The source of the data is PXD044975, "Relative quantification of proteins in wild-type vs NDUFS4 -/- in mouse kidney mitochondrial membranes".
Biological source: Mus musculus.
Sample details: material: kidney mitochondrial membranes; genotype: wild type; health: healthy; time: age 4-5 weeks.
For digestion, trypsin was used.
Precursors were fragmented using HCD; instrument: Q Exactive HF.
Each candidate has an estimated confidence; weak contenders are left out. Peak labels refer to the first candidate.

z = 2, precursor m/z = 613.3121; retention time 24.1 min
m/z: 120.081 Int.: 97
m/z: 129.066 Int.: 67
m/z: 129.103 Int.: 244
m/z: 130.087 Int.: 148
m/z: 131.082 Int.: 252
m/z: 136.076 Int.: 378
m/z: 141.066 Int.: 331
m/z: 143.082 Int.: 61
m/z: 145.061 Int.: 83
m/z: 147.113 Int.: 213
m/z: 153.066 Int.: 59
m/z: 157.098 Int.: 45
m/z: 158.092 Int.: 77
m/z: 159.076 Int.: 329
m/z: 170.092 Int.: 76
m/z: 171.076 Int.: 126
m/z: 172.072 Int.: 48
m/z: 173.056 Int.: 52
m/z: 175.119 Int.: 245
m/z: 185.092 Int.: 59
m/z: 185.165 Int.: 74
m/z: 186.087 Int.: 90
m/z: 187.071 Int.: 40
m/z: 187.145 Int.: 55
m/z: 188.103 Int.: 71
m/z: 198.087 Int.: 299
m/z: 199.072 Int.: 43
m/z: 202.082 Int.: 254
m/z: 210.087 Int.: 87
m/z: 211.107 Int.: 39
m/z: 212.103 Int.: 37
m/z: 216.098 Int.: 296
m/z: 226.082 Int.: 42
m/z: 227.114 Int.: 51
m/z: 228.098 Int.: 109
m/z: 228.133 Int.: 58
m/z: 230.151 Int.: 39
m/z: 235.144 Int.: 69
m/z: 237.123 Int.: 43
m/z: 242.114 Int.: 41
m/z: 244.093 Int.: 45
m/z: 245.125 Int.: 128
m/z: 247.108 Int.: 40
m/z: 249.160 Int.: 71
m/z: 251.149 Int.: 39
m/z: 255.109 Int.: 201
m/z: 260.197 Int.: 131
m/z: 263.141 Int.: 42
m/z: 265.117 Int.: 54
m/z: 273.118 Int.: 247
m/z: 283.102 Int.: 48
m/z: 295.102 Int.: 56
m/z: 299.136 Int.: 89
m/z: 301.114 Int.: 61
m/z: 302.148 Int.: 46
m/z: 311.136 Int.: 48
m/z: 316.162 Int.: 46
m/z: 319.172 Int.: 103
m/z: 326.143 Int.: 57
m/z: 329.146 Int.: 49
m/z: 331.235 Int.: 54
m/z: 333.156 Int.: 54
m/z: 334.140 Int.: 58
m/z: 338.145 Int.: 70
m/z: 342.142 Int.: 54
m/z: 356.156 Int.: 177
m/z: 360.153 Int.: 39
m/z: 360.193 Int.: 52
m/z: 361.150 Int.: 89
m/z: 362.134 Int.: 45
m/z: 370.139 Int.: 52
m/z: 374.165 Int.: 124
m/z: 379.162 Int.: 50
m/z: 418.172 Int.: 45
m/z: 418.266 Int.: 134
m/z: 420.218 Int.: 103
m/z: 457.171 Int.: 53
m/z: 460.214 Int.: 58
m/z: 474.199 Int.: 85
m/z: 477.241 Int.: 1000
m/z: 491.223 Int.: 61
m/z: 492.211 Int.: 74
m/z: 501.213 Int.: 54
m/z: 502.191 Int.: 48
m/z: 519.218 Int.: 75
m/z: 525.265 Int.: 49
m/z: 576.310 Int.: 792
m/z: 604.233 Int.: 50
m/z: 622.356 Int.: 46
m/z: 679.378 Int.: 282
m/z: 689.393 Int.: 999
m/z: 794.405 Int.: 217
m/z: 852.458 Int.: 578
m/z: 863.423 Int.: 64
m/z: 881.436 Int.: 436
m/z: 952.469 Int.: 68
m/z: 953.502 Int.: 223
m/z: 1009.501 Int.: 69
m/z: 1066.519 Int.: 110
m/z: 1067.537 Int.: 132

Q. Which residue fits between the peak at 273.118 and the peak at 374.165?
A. The interval measures 101.047 and matches threonine (T), residue mass 101.048.

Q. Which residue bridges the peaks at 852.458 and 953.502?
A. With a residue mass of 101.048, threonine (T) matches the gap of 101.044.

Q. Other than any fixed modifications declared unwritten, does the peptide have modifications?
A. None.

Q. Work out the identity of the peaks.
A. 175.119 [y1 +R] | 319.172 [y3 +GS] | 420.218 [y4 +T] | 477.241 [y5 +G] | 576.310 [y6 +V] | 689.393 [y7 +L] | 852.458 [y8 +Y] | 953.502 [y9 +T] | 1067.537 [y10 +N] | 159.076 [b2 +GT] | 273.118 [b3 +N] | 374.165 [b4 +T] | 158.092 [y1-NH3] | 302.148 [y3-NH3] | 460.214 [y5-NH3] | 525.265 [y10-H2O²⁺] | 141.066 [b2-H2O] | 255.109 [b3-H2O] | 356.156 [b4-H2O] | 519.218 [b5-H2O] | 131.082 [a2] | 245.125 [a3] | 129.103 [int(VG-CO)] | 145.061 [int(GS)] | 157.098 [int(VG)] | 188.103 [int(TN-CO)] | 198.087 [int(TN-H2O)] | 216.098 [int(TN)] | 237.123 [int(TY-CO)] | 247.108 [int(TY-H2O)] | 265.117 [int(TY)] | 361.150 [int(NTY-H2O)] | 379.162 [int(NTY)] | 136.076 [imm. Y]

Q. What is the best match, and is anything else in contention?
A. GTNTYLVGTGSR
Match confidence: 99%
Also possible: none found

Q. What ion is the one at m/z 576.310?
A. The peak at m/z 576.310 is the ion y6, which here means the last 6 residues (VGTGSR), charge 1+.

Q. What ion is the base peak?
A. What appears at m/z 477.241 is y5, namely the last 5 residues (GTGSR), charge 1+.

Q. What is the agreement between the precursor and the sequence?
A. A theoretical m/z of 613.3122 puts the error at -0.2 ppm.